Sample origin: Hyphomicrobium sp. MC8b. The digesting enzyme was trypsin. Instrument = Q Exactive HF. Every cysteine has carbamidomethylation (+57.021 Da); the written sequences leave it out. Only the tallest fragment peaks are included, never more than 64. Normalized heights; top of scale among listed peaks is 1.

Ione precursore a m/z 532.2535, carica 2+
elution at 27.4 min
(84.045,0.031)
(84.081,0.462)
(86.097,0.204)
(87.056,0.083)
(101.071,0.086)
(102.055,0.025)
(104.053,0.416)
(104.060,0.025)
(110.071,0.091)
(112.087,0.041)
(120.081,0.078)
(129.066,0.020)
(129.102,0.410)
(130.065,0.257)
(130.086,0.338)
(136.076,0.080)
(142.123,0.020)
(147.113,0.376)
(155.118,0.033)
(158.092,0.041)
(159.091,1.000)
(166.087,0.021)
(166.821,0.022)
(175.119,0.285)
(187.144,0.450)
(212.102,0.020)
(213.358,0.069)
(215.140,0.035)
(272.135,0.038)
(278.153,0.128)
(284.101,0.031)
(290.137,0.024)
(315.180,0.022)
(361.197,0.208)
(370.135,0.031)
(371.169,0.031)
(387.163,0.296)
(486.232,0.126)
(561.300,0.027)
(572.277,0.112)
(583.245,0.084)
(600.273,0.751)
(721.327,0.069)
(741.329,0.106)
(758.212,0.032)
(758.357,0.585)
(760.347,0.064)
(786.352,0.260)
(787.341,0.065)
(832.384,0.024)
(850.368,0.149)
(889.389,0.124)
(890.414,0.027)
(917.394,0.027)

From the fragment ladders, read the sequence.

The precursor has m/z 532.2535 and charge 2+, which gives a neutral mass of 1062.492 Da.

In the b series, reading runs from the N-terminus and begins at a proton (1.007):
b2 272.135: +271.128 = a gap that may be D + R (this step gives no order)
b3 387.163: +115.028 = D
b4 486.232: +99.069 = V
b5 600.273: +114.041 = N
b6 786.352: +186.079 = W
b7 917.394: +131.042 = M
The whole peptide (MH+ - H2O) lies 128.10 above the last b ion, matching K

That gives (271.128 Da)DVNWMK; these steps do not settle the rest.

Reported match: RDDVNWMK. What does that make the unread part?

RD weighs 271.128, for the gap of 271.128.
Its calculated mass is 1062.492 Da, and the precursor gives 1062.492.

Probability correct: 99%
Peak identities:
- y1, 147.113
- y2, 278.153
- b2, 272.135
- b3, 387.163
- b4, 486.232
- b5, 600.273
- b6, 786.352
- b7, 917.394
- y1-H2O, 129.102
- y1-NH3, 130.086
- y7-H2O, 889.389
- b3-NH3, 370.135
- b5-NH3, 583.245
- a5, 572.277
- a6, 758.357
- imm. K-NH3, 84.081
- imm. N, 87.056
- imm. M, 104.053
- imm. R-NH3, 112.087
- imm. W, 159.091